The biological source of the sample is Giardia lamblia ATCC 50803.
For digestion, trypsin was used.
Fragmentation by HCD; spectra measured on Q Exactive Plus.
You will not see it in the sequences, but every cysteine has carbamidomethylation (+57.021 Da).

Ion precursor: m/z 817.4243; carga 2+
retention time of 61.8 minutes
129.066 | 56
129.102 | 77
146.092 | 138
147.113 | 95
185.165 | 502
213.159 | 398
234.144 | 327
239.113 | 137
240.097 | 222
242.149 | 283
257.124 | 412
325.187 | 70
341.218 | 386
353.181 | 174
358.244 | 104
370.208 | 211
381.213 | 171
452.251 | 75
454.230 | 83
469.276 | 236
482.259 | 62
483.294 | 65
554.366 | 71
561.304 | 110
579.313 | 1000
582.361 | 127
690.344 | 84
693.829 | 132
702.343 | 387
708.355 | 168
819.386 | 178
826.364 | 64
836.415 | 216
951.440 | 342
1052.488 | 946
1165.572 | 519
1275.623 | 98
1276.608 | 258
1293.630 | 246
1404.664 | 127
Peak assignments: 147.113 is y1 +K, 234.144 is y2 +S, 381.213 is y3 +F, 482.259 is y4 +T, 579.313 is y5 +P, 708.355 is y6 +E, 836.415 is y7 +Q, 951.440 is y8 +D, 1052.488 is y9 +T, 1165.572 is y10 +L, 1293.630 is y11 +Q, 213.159 is b2 +VL, 341.218 is b3 +Q, 469.276 is b4 +Q, 582.361 is b5 +L, 129.102 is y1-H2O, 561.304 is y5-H2O, 690.344 is y6-H2O, 819.386 is y7-NH3, 1275.623 is y11-H2O, 1276.608 is y11-NH3, 1404.664 is y12-NH3, 702.343 is y12-H2O 2+, 452.251 is b4-NH3, 185.165 is a2, 554.366 is a5, 242.149 is int(LQ), 257.124 is int(QQ), 370.208 is int(LQQ), 483.294 is int(LQQL)
Likeliest peptide: VLQQLTDQEPTFSK
Confidence in the match: 99%
Modified residues: none; Share of listed intensity explained: 87%; Cleavages seen: 12 of 13; Protein match: Ribosomal protein L11 (GL50803_005593, A8BI95); Order not shown by the fragments: V1-L2